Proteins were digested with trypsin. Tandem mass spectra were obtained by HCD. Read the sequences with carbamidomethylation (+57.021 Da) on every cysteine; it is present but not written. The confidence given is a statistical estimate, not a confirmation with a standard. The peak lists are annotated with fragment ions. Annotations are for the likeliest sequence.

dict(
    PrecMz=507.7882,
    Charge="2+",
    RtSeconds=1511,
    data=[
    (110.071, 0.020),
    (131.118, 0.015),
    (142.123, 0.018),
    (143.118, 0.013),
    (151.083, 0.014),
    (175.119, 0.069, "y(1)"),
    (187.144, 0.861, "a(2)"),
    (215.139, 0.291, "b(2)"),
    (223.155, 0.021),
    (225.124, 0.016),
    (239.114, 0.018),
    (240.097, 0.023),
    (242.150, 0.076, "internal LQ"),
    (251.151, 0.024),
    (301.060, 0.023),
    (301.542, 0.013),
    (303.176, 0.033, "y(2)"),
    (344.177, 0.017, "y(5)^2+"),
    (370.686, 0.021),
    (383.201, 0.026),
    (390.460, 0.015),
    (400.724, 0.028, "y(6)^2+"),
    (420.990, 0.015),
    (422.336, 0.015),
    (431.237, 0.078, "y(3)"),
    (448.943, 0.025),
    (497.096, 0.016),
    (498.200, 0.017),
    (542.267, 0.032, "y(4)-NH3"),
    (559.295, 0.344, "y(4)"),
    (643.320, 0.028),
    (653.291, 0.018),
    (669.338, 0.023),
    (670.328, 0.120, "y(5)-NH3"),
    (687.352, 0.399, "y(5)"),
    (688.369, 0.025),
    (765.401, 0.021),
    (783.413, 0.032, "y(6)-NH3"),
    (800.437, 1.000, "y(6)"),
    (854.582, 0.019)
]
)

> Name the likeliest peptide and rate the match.
* TILQQQQR	confident

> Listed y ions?
y1, y2, y3, y4, y5 and y6.

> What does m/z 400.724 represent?
What appears at m/z 400.724 is y(6)^2+, namely the last 6 residues (LQQQQR), charge 2+.